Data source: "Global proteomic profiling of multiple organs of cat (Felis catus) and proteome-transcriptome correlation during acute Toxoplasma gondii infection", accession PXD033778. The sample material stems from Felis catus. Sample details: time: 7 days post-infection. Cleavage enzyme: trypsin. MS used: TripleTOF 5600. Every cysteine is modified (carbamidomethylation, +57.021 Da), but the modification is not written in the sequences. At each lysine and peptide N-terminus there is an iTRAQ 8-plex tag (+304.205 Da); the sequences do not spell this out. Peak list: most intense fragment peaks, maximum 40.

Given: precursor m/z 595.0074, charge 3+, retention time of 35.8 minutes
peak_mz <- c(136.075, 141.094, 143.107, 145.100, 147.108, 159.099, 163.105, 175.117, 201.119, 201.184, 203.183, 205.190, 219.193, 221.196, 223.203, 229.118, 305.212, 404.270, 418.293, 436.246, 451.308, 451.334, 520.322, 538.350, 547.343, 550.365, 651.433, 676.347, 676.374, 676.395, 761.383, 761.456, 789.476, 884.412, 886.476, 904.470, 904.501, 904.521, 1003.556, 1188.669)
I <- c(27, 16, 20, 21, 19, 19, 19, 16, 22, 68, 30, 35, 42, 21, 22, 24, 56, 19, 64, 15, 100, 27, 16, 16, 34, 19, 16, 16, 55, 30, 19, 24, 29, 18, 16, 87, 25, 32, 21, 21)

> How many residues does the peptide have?
Residues: 10.

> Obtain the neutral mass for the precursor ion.
1782.000 Da; that is (m/z − 1.00728) times 3.

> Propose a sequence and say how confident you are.
1) IEELDVETVK (fairly high, 90%)

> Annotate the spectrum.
[(651.433, "y(3)"), (418.293, "b(1)"), (547.343, "b(2)"), (676.374, "b(3)"), (789.476, "b(4)"), (904.501, "b(5)"), (1003.556, "b(6)"), (886.476, "b(5)-H2O"), (305.212, "tag ion")]

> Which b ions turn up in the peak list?
b1, b2, b3, b4, b5 and b6.

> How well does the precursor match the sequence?
Theoretical m/z = 595.0151, thus error = -13.0 ppm.